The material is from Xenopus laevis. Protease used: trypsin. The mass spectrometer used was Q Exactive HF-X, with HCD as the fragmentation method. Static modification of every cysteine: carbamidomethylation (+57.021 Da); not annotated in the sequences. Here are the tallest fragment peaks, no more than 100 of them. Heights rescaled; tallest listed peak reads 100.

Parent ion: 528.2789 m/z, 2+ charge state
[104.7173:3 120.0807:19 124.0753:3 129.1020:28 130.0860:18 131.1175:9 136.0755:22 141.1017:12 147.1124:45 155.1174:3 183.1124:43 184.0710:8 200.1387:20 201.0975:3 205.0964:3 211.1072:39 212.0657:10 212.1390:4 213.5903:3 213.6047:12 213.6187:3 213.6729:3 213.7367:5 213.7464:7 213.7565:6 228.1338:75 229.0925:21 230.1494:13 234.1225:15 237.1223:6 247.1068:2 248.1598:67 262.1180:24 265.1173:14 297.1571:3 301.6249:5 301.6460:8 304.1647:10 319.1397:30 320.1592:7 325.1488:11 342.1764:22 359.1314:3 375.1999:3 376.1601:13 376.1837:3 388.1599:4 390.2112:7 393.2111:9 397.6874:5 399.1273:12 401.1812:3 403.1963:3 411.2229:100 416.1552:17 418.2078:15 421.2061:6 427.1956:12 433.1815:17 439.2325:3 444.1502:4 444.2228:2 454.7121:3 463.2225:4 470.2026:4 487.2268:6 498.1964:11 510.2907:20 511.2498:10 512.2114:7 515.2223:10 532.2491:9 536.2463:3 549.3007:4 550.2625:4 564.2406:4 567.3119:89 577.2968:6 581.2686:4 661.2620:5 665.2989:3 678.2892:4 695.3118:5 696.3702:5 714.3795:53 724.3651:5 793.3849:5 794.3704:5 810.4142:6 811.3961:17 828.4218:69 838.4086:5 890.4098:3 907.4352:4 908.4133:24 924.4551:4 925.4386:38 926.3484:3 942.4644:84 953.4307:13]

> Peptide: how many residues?
Residues: 9.

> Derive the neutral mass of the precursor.
Applying (m/z − 1.00728) × 2 yields 1054.543 Da.

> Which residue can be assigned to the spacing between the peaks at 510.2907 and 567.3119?
The spacing of 57.0212 matches glycine (G), whose residue mass is 57.0215.

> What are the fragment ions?
147.1124,y1
248.1598,y2
411.2229,y3
510.2907,y4
567.3119,y5
714.3795,y6
828.4218,y7
942.4644,y8
228.1338,b2
342.1764,b3
129.1020,y1-H2O
130.0860,y1-NH3
230.1494,y2-H2O
393.2111,y3-H2O
549.3007,y5-H2O
696.3702,y6-H2O
810.4142,y7-H2O
811.3961,y7-NH3
924.4551,y8-H2O
925.4386,y8-NH3
463.2225,y8-NH3++
211.1072,b2-NH3
325.1488,b3-NH3
200.1387,a2
201.0975,internal-NN-CO
205.0964,internal-FG
229.0925,internal-NN
234.1225,internal-NF-CO
237.1223,internal-YT-CO
247.1068,internal-YT-H2O
262.1180,internal-NF
265.1173,internal-YT
304.1647,internal-FGV
319.1397,internal-NFG
320.1592,internal-GVY
376.1601,internal-NNF
418.2078,internal-NFGV
421.2061,internal-GVYT
433.1815,internal-NNFG
120.0807,immonium F
136.0755,immonium Y

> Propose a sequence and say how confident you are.
INNFGVYTK (secure, 99%)

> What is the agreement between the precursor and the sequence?
A theoretical m/z of 528.2796 puts the error at -1.4 ppm.

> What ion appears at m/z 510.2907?
m/z 510.2907 represents y4, namely the last 4 residues (VYTK), charge 1+.

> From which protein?
Vitamin K-dependent protein C (proc.L, A0A8J0VAB2), residues 414 to 422 (other genes whose proteins hold it: 2).